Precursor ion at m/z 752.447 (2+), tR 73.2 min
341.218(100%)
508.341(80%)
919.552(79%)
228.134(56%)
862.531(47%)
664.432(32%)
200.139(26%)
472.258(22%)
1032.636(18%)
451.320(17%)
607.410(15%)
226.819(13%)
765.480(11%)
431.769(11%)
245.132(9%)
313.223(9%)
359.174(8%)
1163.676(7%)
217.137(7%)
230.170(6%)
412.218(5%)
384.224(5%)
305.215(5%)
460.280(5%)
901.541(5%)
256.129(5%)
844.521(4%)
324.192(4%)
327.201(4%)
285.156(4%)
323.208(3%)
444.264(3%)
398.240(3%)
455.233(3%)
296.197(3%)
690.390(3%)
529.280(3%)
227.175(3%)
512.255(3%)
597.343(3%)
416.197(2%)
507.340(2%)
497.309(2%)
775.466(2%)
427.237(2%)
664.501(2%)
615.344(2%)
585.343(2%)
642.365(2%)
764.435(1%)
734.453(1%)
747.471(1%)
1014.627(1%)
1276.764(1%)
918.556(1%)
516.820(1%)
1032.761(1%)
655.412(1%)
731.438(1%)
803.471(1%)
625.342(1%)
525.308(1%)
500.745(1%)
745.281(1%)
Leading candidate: NILMIGPTGVGK[TMTpro]
Reliability: 0.99
Other candidates: none
Mods: a TMTpro tag on K12; Molecular formula: C61[13C]7H119N15[15N]2O18S; Theoretical neutral mass: 1502.8815 Da; Bond coverage: 10 of 11; Order taken from the database: N1-I2
Marked peaks:
341.218(100%) b3+
508.341(80%) y2+
919.552(79%) y7+
228.134(56%) b2+
862.531(47%) y6+
664.432(32%) y4+
200.139(26%) a2+
472.258(22%) b4+
1032.636(18%) y8+
451.320(17%) y1+
607.410(15%) y3+
226.819(13%) none
765.480(11%) y5+
431.769(11%) y6++
245.132(9%) internal-LM
313.223(9%) a3+
359.174(8%) none
1163.676(7%) y9+
217.137(7%) internal-LM-CO
230.170(6%) none
412.218(5%) internal-PTGVG
384.224(5%) none
305.215(5%) cleaved tag
460.280(5%) y7++
901.541(5%) y7-H2O+
256.129(5%) internal-GPT
844.521(4%) y6-H2O+
324.192(4%) b3-NH3+
327.201(4%) none
285.156(4%) none
323.208(3%) b3-H2O+
444.264(3%) a4+
398.240(3%) none
455.233(3%) b4-NH3+
296.197(3%) none
690.390(3%) none
529.280(3%) none
227.175(3%) internal-IL
512.255(3%) none
597.343(3%) none
416.197(2%) none
507.340(2%) none
497.309(2%) none
775.466(2%) none
427.237(2%) none
664.501(2%) none
615.344(2%) none
585.343(2%) b5+
642.365(2%) b6+
764.435(1%) none
734.453(1%) none
747.471(1%) y5-H2O+
1014.627(1%) y8-H2O+
1276.764(1%) y10+
918.556(1%) none
516.820(1%) y8++
1032.761(1%) none
655.412(1%) none
731.438(1%) none
803.471(1%) none
625.342(1%) b6-NH3+
525.308(1%) none
500.745(1%) none
745.281(1%) none

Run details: Protease for the digest: trypsin. Instrument: Orbitrap Fusion Lumos.